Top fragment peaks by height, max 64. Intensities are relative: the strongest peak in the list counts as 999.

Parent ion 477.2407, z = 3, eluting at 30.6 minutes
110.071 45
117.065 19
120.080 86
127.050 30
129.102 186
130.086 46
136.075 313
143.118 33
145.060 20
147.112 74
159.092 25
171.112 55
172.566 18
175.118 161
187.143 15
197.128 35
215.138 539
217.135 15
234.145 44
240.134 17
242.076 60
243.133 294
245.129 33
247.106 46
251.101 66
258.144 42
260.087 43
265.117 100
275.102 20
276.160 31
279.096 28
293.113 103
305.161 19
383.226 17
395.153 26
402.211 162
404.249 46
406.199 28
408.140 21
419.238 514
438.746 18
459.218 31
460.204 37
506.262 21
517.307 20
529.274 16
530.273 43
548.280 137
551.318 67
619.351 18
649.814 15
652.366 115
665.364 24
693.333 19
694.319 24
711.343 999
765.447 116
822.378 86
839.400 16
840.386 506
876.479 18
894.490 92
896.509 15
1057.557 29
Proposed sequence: LGSDYELTFKEK - strong
Modifications: none
Calculated mass: 1428.7137 Da
Precursor error: -9.4 ppm
Cleavages seen: 9 of 11
Fragment matches: 136.08 immonium Y; 129.10 y_1-H2O+; 765.45 y_6+; 652.37 y_5+; 894.49 y_7+; 120.08 immonium F; 147.11 y_1+; 551.32 y_4+; 242.08 int GSD-H2O; 171.11 b_2+; 130.09 y_1-NH3+; 404.25 y_3+; 260.09 int GSD; 258.14 b_3+; 143.12 a_2+; 1057.56 y_8+; 406.20 int YEL; 408.14 int DYE; 506.26 int TFKE; 876.48 y_7-H2O+; 438.75 y_7-H2O++; 383.23 y_6++; 240.13 b_3-H2O+; 529.27 y_8++; 649.81 y_11-H2O++

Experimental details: Protease: trypsin. Mass spectrometer Orbitrap Exploris 480, fragmentation HCD.